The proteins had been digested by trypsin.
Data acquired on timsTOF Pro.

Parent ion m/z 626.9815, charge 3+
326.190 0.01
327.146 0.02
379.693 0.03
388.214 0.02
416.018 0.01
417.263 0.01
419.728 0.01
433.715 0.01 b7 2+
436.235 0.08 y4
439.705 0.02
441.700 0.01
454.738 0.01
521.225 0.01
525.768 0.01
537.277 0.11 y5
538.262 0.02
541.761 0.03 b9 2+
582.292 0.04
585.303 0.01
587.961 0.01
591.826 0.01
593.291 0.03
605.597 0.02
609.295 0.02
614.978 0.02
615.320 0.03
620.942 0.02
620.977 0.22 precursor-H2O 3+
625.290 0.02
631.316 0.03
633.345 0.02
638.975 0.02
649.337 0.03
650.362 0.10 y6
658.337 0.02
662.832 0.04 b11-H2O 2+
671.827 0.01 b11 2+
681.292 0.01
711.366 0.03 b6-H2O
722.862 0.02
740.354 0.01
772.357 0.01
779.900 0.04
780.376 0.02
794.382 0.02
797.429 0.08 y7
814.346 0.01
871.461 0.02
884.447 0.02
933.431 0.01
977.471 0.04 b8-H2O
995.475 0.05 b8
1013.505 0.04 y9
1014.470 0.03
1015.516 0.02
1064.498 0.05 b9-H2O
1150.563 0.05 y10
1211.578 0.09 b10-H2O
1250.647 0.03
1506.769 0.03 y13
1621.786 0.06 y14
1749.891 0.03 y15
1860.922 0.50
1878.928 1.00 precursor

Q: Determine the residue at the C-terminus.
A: R (arginine).

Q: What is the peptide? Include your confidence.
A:
- EKDKEVHESFLTFGGR | 99%

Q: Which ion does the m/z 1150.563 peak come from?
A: The signal at m/z 1150.563 corresponds to y10, namely the last 10 residues (HESFLTFGGR), charge 1+.